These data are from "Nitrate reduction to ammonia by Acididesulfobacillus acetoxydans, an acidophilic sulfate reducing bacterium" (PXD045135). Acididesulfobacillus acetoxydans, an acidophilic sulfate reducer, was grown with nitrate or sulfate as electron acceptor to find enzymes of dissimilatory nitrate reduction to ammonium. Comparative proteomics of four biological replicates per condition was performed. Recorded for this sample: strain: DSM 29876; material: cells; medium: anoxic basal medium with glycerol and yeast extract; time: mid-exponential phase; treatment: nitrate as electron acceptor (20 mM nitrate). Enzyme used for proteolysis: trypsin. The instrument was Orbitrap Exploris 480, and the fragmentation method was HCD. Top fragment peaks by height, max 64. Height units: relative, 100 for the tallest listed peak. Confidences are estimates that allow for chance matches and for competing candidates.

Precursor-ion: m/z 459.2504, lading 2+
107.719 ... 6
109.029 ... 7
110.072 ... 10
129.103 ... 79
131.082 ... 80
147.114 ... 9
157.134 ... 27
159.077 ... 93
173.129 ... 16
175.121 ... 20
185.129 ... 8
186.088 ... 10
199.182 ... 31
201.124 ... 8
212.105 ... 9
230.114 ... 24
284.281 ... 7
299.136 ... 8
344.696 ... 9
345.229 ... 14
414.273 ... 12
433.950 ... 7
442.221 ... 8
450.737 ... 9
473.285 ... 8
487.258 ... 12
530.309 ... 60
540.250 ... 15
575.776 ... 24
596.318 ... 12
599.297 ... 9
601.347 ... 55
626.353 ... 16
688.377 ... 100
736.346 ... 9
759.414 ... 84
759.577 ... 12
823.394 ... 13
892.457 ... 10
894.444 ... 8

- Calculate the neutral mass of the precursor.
  916.486 Da. Working: subtract the proton mass 1.00728 from the m/z, then multiply by 2.

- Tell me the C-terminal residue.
  Residue: arginine (R).

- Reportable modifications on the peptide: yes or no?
  The answer is no.

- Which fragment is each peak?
  131.082 = a2 | 159.077 = b2 | 175.121 = y1 | 186.088 = int GQ | 212.105 = b3-18 | 230.114 = b3 | 299.136 = b4-18 | 344.696 = y7^2 | 345.229 = y3 | 450.737 = precursor-17^2 | 473.285 = y4 | 530.309 = y5 | 601.347 = y6 | 688.377 = y7 | 759.414 = y8

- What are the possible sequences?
  SAASAGQGLR [fairly confident]